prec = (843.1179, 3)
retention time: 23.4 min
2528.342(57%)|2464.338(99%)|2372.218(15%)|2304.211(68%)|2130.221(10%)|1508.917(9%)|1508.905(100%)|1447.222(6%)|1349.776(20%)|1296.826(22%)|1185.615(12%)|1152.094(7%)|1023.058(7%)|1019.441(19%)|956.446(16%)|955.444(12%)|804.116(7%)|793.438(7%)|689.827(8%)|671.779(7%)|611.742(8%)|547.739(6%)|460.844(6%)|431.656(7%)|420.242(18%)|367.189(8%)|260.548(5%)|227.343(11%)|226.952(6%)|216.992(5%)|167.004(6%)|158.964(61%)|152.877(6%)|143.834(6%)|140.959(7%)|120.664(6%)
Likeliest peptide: (+304.21)-DHAM(+15.99)EDPDK(+304.21)K(+304.21)GEAR
Confidence: weak
Observed mass: 2526.332 Da
Peak assignments: 1296.826 -> y6, 1508.905 -> y8, 420.242 -> b1, 1019.441 -> b6, 955.444 -> b6-CH4SO

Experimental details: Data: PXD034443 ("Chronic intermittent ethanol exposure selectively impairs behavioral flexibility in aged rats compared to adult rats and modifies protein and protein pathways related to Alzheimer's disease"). The sample under study is from Rattus norvegicus. Proteolytic enzyme: trypsin. Instrument of acquisition: Q Exactive HF.